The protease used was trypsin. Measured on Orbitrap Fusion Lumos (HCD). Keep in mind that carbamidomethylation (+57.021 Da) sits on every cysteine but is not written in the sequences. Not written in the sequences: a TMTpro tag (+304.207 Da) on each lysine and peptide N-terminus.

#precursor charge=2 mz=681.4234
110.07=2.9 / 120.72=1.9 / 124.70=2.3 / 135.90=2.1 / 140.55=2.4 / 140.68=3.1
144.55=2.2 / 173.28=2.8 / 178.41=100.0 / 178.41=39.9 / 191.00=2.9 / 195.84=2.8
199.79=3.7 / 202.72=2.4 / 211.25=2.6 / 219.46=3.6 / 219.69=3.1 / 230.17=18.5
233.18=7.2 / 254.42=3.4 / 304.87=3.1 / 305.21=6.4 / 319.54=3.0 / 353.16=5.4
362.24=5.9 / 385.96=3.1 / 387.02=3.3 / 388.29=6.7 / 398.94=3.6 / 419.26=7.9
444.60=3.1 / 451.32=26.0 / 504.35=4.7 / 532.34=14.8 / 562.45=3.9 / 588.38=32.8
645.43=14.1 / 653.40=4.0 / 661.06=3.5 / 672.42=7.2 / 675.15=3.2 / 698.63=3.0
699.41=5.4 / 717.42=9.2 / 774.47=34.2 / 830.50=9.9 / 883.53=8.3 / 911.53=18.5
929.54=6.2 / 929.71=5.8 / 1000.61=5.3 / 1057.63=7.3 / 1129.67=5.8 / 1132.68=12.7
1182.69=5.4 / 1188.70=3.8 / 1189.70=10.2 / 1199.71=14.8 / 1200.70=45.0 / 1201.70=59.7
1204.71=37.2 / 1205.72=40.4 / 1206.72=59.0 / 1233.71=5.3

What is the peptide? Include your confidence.
GGLLEHK (0.99)

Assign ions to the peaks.
immonium H (110.07) | intact tag (305.21) | b1 (362.24) | b2 (419.26) | y1 (451.32) | a3 (504.35) | b3 (532.34) | y2 (588.38) | b4 (645.43) | parent-H2O(2+) (672.42) | y3-H2O (699.41) | y3 (717.42) | b5 (774.47) | y4 (830.50) | a6 (883.53) | b6 (911.53) | y6 (1000.61)